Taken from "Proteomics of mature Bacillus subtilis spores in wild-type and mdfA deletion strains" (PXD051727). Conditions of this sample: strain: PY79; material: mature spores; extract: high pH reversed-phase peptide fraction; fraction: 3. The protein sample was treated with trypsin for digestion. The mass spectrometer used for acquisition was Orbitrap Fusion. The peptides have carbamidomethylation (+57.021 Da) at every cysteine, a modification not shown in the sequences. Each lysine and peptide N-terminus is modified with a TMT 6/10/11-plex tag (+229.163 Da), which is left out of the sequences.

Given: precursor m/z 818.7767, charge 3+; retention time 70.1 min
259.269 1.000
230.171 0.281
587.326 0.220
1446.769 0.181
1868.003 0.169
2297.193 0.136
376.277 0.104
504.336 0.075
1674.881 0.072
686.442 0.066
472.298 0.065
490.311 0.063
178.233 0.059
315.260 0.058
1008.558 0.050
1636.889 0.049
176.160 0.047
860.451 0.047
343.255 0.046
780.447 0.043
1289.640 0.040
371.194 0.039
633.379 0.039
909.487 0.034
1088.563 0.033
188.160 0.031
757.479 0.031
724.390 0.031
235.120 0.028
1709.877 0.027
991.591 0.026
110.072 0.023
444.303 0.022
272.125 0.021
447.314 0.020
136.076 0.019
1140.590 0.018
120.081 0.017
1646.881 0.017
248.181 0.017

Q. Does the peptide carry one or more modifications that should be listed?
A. Yes. Modification list: deamidation on N3.

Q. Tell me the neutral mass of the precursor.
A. First m/z − 1.00728, then × 3: 2453.308 Da.

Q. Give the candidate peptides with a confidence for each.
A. LEN[+0.9840]GKLCGDVEFEGAK, probability 0.99

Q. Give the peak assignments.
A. {"imm F": 120.081, "cleaved tag": 230.171, "internal-GDV": 272.125, "a1": 315.260, "b1": 343.255, "y1": 376.277, "a2": 444.303, "y2": 447.314, "b2": 472.298, "y3": 504.336, "b3": 587.326, "y4": 633.379, "y5": 780.447, "y6": 909.487, "y7": 1008.558, "b9": 1446.769, "a11": 1646.881, "b11": 1674.881, "y13": 1868.003}

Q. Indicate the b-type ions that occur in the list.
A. b1, b2, b3, b9 and b11.